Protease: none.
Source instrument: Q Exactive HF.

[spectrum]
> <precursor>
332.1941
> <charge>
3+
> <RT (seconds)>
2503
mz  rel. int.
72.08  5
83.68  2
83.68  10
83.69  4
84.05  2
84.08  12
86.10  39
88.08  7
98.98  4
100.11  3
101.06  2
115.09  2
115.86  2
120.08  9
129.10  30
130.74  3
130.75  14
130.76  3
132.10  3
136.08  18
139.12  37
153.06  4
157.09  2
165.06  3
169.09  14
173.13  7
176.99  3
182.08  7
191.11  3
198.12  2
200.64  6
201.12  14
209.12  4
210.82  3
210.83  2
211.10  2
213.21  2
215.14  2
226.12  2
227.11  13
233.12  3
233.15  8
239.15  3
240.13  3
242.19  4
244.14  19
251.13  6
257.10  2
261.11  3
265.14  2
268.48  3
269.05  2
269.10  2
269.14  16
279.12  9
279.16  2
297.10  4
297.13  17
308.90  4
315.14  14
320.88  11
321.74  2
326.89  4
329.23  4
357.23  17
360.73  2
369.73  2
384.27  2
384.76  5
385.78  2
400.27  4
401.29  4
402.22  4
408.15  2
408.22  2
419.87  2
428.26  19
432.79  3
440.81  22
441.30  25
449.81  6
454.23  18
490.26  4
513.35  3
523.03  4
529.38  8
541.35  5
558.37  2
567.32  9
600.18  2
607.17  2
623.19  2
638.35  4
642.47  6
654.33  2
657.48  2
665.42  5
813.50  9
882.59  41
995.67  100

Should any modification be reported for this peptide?
No modifications to list.

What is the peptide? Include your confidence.
SRIALKSGY - 0.99

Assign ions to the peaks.
182.08: y1
454.23: y4
567.32: y5
638.35: y6
244.14: b2
357.23: b3
428.26: b4
541.35: b5
813.50: b8
227.11: b2-17
369.73: b7-18^2
329.23: a3
400.27: a4
513.35: a5
84.08: imm. K-17
86.10: imm. L/I
136.08: imm. Y

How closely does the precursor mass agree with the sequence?
Theory gives m/z 332.1942; the error is then -0.3 ppm.

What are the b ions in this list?
b2, b3, b4, b5 and b8.